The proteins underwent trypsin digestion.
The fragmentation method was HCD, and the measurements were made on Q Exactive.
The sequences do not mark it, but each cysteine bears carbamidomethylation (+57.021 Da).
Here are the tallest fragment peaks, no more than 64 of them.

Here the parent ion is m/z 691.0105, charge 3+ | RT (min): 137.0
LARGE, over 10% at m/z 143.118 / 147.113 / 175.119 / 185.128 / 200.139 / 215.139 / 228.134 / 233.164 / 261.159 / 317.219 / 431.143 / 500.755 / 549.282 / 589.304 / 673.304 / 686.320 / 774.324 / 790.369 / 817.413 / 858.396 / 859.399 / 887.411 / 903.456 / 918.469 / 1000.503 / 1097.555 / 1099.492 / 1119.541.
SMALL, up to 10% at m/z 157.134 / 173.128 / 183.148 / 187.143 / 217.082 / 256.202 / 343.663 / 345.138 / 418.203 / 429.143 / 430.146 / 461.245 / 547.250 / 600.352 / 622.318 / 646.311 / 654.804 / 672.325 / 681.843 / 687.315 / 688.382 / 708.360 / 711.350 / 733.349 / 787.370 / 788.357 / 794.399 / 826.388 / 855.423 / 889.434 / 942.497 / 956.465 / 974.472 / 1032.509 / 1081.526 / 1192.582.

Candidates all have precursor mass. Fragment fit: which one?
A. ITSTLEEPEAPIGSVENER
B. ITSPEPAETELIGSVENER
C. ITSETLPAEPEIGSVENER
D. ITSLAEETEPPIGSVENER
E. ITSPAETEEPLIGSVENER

Result: D, ITSLAEETEPPIGSVENER.

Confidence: near certain
Fragment assignments: [(175.119, "y1"), (187.143, "a2"), (215.139, "b2"), (418.203, "y3"), (500.755, "y9++"), (547.250, "y4"), (549.282, "y10++"), (646.311, "y5"), (733.349, "y6"), (790.369, "y7"), (903.456, "y8"), (956.465, "b9-H2O"), (974.472, "b9"), (1000.503, "y9"), (1097.555, "y10")]